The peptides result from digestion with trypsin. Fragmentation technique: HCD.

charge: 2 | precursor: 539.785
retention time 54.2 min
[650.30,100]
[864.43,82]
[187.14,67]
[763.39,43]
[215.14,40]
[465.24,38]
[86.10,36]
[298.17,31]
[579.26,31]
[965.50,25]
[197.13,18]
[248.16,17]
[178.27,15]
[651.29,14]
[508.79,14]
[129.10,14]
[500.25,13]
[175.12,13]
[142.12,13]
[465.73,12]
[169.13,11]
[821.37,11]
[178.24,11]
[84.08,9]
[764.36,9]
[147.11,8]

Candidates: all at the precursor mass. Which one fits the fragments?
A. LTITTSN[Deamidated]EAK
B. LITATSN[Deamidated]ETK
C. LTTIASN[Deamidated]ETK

Answer: C
Matching b and y ions: 5 for A, 4 for B and 8 for C.

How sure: 95%
Annotated peaks:
mz,ion
84.08,immonium K-17
86.10,immonium L/I
129.10,y1-18
147.11,y1
187.14,a2
197.13,b2-18
215.14,b2
248.16,y2
298.17,b3-18
579.26,y5
650.30,y6
763.39,y7
864.43,y8
965.50,y9